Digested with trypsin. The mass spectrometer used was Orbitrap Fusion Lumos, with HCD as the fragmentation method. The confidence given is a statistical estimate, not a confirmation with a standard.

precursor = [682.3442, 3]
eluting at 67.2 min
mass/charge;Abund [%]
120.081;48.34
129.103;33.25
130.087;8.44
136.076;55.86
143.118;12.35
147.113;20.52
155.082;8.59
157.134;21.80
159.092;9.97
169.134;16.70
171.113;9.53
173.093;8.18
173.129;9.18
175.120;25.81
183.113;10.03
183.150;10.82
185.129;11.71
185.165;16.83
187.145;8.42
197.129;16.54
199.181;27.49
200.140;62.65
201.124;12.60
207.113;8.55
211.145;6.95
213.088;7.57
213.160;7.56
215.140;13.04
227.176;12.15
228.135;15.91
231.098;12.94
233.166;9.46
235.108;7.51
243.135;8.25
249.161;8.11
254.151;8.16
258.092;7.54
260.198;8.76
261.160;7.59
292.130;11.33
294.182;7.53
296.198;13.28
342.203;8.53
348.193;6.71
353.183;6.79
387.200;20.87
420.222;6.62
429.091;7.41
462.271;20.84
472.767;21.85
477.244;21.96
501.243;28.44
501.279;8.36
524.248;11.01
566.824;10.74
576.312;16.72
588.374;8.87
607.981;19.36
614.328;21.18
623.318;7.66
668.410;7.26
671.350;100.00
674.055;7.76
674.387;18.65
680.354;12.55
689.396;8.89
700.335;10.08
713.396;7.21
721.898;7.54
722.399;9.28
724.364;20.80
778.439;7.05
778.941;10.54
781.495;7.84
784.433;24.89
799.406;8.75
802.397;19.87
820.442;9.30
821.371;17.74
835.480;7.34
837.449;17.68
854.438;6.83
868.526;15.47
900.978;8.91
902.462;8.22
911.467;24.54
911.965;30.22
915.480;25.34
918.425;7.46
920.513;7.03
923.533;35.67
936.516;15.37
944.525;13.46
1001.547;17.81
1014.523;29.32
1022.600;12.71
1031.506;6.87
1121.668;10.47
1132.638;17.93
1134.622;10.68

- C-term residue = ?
  R (arginine).

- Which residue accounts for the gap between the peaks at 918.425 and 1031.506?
  Gap of 113.081 observed, consistent with residue mass 113.084 for leucine or isoleucine (L/I).

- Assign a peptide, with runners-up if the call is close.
  ALYQTEDPITELGINPDR
Estimated probability: 99%

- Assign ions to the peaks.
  {"immonium Y": 136.08, "a2": 157.13, "y1": 175.12, "b2": 185.13, "b3": 348.19, "y3": 387.20, "y4": 501.24, "y5": 614.33, "y6": 671.35, "y7": 784.43, "b7": 821.37, "b8": 918.43, "y9": 1014.52, "b9": 1031.51}

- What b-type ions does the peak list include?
  b2, b3, b7, b8 and b9.

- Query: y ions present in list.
  y1, y3, y4, y5, y6, y7 and y9.

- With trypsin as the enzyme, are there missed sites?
  None.